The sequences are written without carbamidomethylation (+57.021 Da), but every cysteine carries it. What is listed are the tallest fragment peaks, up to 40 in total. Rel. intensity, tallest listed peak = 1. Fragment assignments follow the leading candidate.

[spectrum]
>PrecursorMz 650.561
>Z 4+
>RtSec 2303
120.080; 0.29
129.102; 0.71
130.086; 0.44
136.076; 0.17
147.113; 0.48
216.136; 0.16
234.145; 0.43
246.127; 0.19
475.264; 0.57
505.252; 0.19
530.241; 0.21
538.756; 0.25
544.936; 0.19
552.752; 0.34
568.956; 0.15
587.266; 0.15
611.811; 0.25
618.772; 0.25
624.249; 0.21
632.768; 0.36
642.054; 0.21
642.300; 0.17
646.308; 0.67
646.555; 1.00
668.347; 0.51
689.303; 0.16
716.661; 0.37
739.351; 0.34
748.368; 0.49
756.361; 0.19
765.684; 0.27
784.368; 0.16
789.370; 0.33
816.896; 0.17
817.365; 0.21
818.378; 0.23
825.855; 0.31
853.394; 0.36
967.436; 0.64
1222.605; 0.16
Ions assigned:
y1 +K 147.113
y2 +S 234.145
y8 2+ 475.264
y11 +GTD 1222.605
y11 2+ 611.811
y12 2+ +I 668.347
y13 2+ +C 748.368
y14 2+ +H 816.896
y14 3+ 544.936
b4 505.252
b6 +YA 739.351
b7 +N 853.394
b8 +N 967.436
b9 2+ +H 552.752
b10 2+ +C 632.768
b11 2+ +I 689.303
b14 2+ +GTD 825.855
b18 3+ 716.661
b19 3+ +F 765.684
b20 3+ +A 789.370
b21 3+ +S 818.378
y1-H2O 129.102
y1-NH3 130.086
y2-H2O 216.136
b10-NH3 2+ 624.249
parent-NH3 4+ 646.308
F immonium 120.080
Y immonium 136.076
parent-NH3 4+ M+1 646.555
Peptide call: NRSFYANNHCIGTDLNRNFASK - 0.99
Modified residues: only the fixed ones
Formula: C110H167N37O35S
Calculated mass: 2598.2146 Da
Share of listed intensity explained: 83%
From protein: Carboxypeptidase B2 (CPB2, Q96IY4)
Measured neutral mass: 2598.215 Da
Residues whose order the peaks leave open: N1-F4, Y5-A6, G12-D14, L15-N18

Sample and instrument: The biological source of the sample is Homo sapiens. The sample: material: L-PRF conditioned medium; extract: conditioned medium, 3 kDa ultrafiltration. Digestion enzyme: trypsin. Setup: LTQ Orbitrap Elite, HCD.